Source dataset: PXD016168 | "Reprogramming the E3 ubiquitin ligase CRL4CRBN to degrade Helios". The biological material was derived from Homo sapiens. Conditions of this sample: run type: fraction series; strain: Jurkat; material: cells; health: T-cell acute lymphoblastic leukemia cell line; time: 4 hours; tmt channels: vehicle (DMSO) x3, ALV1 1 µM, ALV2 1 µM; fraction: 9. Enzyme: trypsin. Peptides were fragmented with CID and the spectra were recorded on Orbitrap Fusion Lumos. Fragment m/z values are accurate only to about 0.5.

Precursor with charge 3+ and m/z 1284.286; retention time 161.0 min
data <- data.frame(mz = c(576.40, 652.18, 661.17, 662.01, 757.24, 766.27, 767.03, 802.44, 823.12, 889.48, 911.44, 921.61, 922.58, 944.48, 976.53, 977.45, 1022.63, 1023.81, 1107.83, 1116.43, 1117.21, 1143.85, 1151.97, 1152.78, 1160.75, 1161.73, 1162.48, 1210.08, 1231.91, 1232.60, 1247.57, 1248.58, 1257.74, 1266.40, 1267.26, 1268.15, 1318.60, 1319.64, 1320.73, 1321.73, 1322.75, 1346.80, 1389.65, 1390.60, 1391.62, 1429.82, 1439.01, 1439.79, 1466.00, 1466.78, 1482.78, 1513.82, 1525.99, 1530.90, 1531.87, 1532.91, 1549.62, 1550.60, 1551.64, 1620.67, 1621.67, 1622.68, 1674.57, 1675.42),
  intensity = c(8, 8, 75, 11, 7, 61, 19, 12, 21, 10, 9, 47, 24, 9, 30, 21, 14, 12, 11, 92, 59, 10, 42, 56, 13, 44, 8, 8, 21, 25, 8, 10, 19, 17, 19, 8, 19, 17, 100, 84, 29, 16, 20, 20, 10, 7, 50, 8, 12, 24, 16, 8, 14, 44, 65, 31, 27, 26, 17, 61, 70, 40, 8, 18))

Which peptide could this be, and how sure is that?
(+229.16)-C(+57.02)NPSNSSPSSAAC(+57.02)APSC(+57.02)AGDLPLPSNTPTFSIK(+229.16) (confidence 99%)

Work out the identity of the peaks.
576.40	y3+
661.17	y10++
802.44	b5+
889.48	b6+
921.61	y6+
922.58	y6+ isotope
944.48	y16++
976.53	b7+
977.45	b7+ isotope
1022.63	y7+
1116.43	y19++
1151.97	y20++ or b21-H2O++
1231.91	y21++
1247.57	b10+
1266.40	b23++
1267.26	y22++
1318.60	b11+
1319.64	b11+ isotope
1320.73	y10+
1321.73	y10+ isotope
1389.65	b12+ or y25++
1466.00	b27++
1513.82	y12-NH3+
1530.90	y12+
1549.62	b13+
1550.60	b13+ isotope
1620.67	b14+
1621.67	b14+ isotope
1674.57	y31++

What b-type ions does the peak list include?
b5, b6, b7, b10, b11, b13, b14, b23 and b27.